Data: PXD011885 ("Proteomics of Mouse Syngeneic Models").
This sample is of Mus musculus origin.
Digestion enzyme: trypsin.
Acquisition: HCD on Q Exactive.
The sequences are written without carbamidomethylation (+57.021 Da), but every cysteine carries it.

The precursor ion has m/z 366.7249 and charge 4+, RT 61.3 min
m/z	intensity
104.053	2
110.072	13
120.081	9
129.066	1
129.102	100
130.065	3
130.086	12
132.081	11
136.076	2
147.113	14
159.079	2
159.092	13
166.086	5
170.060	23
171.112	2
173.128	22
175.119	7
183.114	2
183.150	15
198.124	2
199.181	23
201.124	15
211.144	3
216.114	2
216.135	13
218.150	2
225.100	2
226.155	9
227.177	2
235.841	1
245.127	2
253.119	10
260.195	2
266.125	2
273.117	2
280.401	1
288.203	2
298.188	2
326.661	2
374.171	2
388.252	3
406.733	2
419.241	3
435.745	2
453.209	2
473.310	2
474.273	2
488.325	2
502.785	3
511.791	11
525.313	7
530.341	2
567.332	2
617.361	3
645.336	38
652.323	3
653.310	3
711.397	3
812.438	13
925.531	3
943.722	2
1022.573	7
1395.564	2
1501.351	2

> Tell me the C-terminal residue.
K (lysine).

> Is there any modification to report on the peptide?
Negative.

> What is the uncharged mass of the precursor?
M = (m/z − 1.00728) × 4 = 1462.870 Da.

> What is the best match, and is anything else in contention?
IISKPLTWHGALK
Confidence: very strong, 99%

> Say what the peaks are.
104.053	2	unassigned
110.072	13	imm. H
120.081	9	unassigned
129.066	1	unassigned
129.102	100	y1-H2O
130.065	3	unassigned
130.086	12	y1-NH3
132.081	11	unassigned
136.076	2	unassigned
147.113	14	y1
159.079	2	unassigned
159.092	13	imm. W
166.086	5	unassigned
170.060	23	unassigned
171.112	2	unassigned
173.128	22	unassigned
175.119	7	unassigned
183.114	2	unassigned
183.150	15	unassigned
198.124	2	unassigned
199.181	23	a2
201.124	15	unassigned
211.144	3	unassigned
216.114	2	unassigned
216.135	13	unassigned
218.150	2	unassigned
225.100	2	unassigned
226.155	9	unassigned
227.177	2	b2
235.841	1	unassigned
245.127	2	unassigned
253.119	10	unassigned
260.195	2	y2
266.125	2	int HGA
273.117	2	unassigned
280.401	1	unassigned
288.203	2	unassigned
298.188	2	unassigned
326.661	2	unassigned
374.171	2	unassigned
388.252	3	y4
406.733	2	unassigned
419.241	3	unassigned
435.745	2	unassigned
453.209	2	unassigned
473.310	2	unassigned
474.273	2	unassigned
488.325	2	unassigned
502.785	3	y9-H2O++
511.791	11	y9++
525.313	7	y5
530.341	2	unassigned
567.332	2	b10++
617.361	3	unassigned
645.336	38	unassigned
652.323	3	unassigned
653.310	3	unassigned
711.397	3	y6
812.438	13	y7
925.531	3	y8
943.722	2	unassigned
1022.573	7	y9
1395.564	2	unassigned
1501.351	2	unassigned

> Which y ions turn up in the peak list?
y1, y2, y4, y5, y6, y7, y8 and y9.

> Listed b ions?
b2 and b10.

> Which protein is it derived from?
Lymphocyte antigen 75 (Ly75, Q60767), residues 1118 to 1130.